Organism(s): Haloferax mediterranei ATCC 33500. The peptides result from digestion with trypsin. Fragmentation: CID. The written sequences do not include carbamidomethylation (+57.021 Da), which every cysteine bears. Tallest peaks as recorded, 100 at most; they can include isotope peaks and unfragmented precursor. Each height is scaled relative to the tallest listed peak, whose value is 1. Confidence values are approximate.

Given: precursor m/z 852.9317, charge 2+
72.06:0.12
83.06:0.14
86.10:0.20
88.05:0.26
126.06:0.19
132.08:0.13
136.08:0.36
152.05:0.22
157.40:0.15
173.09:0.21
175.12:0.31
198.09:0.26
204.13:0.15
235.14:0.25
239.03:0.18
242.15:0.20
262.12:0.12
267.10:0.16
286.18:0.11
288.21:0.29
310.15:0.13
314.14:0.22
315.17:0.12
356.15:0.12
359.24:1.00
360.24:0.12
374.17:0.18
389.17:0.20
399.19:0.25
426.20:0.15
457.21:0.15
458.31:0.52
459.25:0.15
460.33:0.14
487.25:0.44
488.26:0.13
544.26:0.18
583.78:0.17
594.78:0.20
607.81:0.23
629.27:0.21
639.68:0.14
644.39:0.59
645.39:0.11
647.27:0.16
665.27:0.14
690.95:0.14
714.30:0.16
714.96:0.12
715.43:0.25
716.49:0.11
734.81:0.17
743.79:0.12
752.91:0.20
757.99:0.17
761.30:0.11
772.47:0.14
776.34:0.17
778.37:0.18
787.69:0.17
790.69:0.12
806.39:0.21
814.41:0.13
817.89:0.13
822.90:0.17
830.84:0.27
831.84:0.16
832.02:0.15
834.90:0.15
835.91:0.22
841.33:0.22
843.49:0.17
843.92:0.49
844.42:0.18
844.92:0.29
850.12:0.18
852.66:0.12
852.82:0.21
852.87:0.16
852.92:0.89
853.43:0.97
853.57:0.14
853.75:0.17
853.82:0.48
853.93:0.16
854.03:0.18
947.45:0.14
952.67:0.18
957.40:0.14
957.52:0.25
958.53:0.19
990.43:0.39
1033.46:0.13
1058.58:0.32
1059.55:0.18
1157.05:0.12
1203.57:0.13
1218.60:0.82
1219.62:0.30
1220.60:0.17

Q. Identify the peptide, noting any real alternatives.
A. ATSNICTNQAWVALR (prob. 99%)

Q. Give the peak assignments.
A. 86.10 -> L/I immonium; 173.09 -> b2; 175.12 -> y1; 288.21 -> y2; 356.15 -> b4-H2O; 359.24 -> y3; 360.24 -> y3 isotope; 374.17 -> b4; 458.31 -> y4; 487.25 -> b5; 629.27 -> b6-H2O; 644.39 -> y5; 645.39 -> y5 isotope; 647.27 -> b6; 715.43 -> y6; 843.49 -> y7; 843.92 -> parent-H2O 2+; 844.42 -> parent-H2O 2+ isotope; 844.92 -> parent-H2O 2+ 2nd isotope; 852.92 -> parent 2+; 957.52 -> y8; 958.53 -> y8 isotope; 990.43 -> b9; 1058.58 -> y9; 1218.60 -> y10

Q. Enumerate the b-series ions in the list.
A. b2, b4, b5, b6 and b9.

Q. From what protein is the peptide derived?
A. Glycine dehydrogenase (gcvP1, I3R783), residues 330 to 344.

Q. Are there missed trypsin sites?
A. No site was missed.

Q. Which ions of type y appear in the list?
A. y1, y2, y3, y4, y5, y6, y7, y8, y9 and y10.